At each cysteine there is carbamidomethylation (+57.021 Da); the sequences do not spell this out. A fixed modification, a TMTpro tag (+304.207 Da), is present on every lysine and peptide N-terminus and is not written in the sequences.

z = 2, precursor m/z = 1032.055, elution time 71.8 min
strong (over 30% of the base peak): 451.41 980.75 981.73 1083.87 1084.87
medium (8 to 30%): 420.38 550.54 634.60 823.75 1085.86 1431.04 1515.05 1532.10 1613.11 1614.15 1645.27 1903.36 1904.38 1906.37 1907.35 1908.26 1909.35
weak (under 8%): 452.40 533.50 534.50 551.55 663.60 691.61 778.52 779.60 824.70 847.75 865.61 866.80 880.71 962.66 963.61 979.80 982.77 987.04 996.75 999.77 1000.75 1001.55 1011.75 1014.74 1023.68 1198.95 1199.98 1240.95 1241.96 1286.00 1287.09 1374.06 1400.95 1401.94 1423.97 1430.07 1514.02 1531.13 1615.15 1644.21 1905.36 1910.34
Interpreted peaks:
  451.41 y1 +K
  550.54 y2 +V
  823.75 y4 +CI
  1083.87 y6 +PY
  1198.95 y7 +D
  1286.00 y8 +S
  1430.07 y10 +GS
  1531.13 y11 +T
  1644.21 y12 +I
  420.38 b1 +D
  634.60 b3 +IT
  691.61 b4 +G
  778.52 b5 +S
  865.61 b6 +S
  980.75 b7 +D
  1240.95 b9 +PY
  1400.95 b10 +C
  1613.11 b12 +IV
  847.75 b6-18
  962.66 b7-18
  452.40 y1 isotope
  551.55 y2 isotope
  779.60 b5 isotope
  824.70 y4 isotope
  981.73 b7 isotope
  1241.96 b9 isotope
Sequence: DITGSSDPYCIVK
Assignment confidence: 0.99
Alternatives: none
Mods: only the fixed ones
Monoisotopic mass: 2062.0902 Da
Explained intensity: 56%
Backbone bonds with an ion: 11 of 12
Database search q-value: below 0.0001
Order not shown by the fragments: P8-Y9

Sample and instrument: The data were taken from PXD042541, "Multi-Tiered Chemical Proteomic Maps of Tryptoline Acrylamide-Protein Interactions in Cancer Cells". The analysed material came from Homo sapiens. Conditions of this sample: strain: Ramos; material: cells. Enzyme used for proteolysis: trypsin. Fragmentation method: CID. The fragment scans are low resolution (about ±0.5 m/z).